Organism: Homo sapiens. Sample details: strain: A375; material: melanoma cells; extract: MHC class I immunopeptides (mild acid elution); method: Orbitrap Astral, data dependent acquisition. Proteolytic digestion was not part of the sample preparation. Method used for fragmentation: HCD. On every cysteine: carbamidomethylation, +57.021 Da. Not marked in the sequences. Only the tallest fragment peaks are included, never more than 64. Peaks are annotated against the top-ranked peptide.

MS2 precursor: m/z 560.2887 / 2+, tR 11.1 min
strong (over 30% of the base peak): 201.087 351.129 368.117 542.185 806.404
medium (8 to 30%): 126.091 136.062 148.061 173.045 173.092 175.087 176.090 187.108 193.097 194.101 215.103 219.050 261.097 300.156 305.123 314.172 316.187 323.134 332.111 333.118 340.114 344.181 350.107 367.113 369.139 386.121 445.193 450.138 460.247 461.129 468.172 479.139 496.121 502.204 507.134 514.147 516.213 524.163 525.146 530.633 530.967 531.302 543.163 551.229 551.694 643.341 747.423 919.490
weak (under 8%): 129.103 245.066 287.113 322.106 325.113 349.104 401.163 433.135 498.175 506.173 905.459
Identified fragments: 148.061 (y1) | 344.181 (y3) | 643.341 (y6) | 806.404 (y7) | 919.490 (y8) | 460.247 (y8 2+) | 201.087 (b2) | 314.172 (b3) | 173.092 (a2)
Putative peptide: AEIYKNGPVE
Reliability: 0.99
Modifications: none
Molecular formula: C50H78N12O17
Theoretical neutral mass: 1118.5608 Da
Precursor mass error: +1.8 ppm
Share of listed intensity explained: 19%
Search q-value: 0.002
Protein match: Cathepsin B (CTSB, P07858)
Position in protein: 241-250
Protein's organism: Homo sapiens
Neutral mass: 1118.563 Da